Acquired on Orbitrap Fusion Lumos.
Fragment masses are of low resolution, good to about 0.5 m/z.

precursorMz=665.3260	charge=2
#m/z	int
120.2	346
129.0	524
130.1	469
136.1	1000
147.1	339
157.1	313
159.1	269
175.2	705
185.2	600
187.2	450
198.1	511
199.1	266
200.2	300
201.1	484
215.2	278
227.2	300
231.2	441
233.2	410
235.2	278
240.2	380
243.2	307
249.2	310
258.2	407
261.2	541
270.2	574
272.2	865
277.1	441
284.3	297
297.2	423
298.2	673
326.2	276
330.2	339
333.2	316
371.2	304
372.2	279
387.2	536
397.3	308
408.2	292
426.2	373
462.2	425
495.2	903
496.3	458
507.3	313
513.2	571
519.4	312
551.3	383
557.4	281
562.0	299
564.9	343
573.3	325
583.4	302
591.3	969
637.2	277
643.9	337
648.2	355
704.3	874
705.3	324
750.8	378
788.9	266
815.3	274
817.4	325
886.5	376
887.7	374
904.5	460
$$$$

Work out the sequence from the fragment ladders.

Precursor m/z = 665.3260, charge = 2+, neutral mass = 1328.637 Da.

y series | from C-terminus | start H2O + H+ (19.018):
y1 175.2: +156.2 = R
y3 333.2: +158.0 = a gap that could be A + S, or G + T
y4 462.2: +129.0 = E
y5 591.3: +129.1 = E
y6 704.3: +113.0 = L/I
y7 817.4: +113.1 = L/I
y8 904.5: +87.1 = S
Step from the final y ion to the whole peptide (MH+): 425.1 = a stretch that the mass alone does not identify

b ions in order from the N-terminus, measured from a proton (1.007):
b(n) 298.2: +297.2 = a stretch that the mass alone does not identify
b(n) 426.2: +128.0 = K/Q
b(n) 513.2: +87.0 = S

Combined: <gap 297.2>(K/Q)SLLEE<gap 158.0>R. These steps give only the mass of each gap. L = Leu or Ile.

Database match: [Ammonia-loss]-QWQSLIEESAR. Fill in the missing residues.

The gap of 297.2 is [Ammonia-loss]-QW, calculated 297.111.
The gap of 158.0 is SA, calculated 158.069.
Whole peptide: calculated 1328.636 Da, measured 1328.637.

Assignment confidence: firm
Fragment matches: 157.1: y1-18; 159.1: imm. W; 175.2: y1; 270.2: a2; 298.2: b2; 333.2: y3; 408.2: b3-18; 426.2: b3; 462.2: y4; 495.2: b4-18; 513.2: b4; 591.3: y5; 704.3: y6; 705.3: y6 M+1; 817.4: y7; 904.5: y8